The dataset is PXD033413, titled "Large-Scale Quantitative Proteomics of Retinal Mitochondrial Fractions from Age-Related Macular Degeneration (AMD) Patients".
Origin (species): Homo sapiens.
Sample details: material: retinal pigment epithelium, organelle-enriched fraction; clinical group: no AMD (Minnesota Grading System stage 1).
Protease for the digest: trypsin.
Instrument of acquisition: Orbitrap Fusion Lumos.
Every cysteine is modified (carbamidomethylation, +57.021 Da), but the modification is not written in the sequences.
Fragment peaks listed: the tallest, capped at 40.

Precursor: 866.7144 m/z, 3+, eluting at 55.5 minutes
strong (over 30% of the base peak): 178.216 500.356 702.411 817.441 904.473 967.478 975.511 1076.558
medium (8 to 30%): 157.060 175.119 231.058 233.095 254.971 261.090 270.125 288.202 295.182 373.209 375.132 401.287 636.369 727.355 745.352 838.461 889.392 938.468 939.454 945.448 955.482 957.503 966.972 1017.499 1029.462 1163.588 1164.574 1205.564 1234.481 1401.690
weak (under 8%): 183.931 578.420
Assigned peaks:
mz,ion
175.119,y1 +R
288.202,y2 +I
401.287,y3 +L
500.356,y4 +V
702.411,y6 +SD
817.441,y7 +D
904.473,y8 +S
975.511,y9 +A
1076.558,y10 +T
1163.588,y11 +S
261.090,b2 +ME
375.132,b3 +N
745.352,b6 +LKE
957.503,y9-H2O
233.095,a2
Suggested sequence: MENLKEEEDDDSSTASDSDVLIR
Confidence in the match: secure, 99%
Calculated mass: 2597.1287 Da
Precursor mass error: -2.8 ppm
Intensity explained: 54%
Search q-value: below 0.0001
Protein match: Transmembrane protein 104 (TMEM104, Q8NE00)
Stretches of unproven order: M1-E2, L4-E6, E7-S12, S18-D19